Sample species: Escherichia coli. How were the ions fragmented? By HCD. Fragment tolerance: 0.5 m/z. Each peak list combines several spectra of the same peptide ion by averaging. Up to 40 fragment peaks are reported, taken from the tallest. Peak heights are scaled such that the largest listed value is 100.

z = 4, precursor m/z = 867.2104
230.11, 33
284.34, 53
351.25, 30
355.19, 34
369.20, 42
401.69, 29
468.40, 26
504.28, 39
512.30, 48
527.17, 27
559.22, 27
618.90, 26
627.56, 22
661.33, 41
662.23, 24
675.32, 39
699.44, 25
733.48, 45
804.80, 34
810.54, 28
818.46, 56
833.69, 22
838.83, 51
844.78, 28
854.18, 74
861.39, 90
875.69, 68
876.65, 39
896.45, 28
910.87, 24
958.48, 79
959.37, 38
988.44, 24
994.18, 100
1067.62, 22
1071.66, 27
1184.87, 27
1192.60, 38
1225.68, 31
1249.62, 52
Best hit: VRPVQIQGGDDSNVIGAIGGAVLGGFLGNTVGGGTGR
Chance of being right: 90%
Competing matches: none
PTMs: none | Share of listed intensity explained: 35% | Bond coverage: 9 of 36 | Taxon: Escherichia coli | Order taken from the database: V1-G9, D10-V14, I15-A17, G19-L23, G25-F26, L27-G28, N29-V31, G32-R37
Marked peaks: 504.28 y6, 818.46 y9, 988.44 y11, 1192.60 y13, 1249.62 y14, 468.40 b9++, 733.48 b14++, 854.18 b17++, 910.87 b18++, 958.48 b20-H2O++, 994.18 b21-H2O++